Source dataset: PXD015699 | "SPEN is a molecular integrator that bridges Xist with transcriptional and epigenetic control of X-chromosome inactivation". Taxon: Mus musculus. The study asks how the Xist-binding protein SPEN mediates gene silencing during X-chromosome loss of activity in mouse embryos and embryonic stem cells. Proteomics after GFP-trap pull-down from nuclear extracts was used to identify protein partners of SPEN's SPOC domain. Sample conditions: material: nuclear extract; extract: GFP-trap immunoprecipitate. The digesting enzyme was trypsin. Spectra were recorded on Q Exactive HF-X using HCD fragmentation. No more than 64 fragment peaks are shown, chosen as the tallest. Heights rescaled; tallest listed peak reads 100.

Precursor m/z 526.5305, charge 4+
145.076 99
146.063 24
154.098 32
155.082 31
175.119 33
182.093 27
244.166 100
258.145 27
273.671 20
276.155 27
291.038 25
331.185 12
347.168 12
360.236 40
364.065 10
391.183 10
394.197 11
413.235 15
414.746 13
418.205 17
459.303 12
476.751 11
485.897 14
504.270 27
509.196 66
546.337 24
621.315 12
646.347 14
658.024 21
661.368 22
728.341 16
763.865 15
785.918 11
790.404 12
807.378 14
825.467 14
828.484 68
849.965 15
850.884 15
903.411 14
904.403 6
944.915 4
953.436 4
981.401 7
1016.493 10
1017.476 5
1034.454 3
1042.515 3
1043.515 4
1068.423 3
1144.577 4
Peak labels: 276.155 [y2], 391.183 [y3], 828.484 [y7], 414.746 [y7^2+], 785.918 [y13^2+], 849.965 [y14^2+], 658.024 [y17^3+], 1034.454 [b9], 258.145 [y2-H2O]
Best candidate: MSSVKEEQDIKPVIKDEK
P(correct): 90%
Chemical formula: C90H155N23O32S | Protein: Scaffold attachment factor B2 (Safb2, Q80YR5) | Position in protein: 425-442 | Neutral mass: 2102.093 Da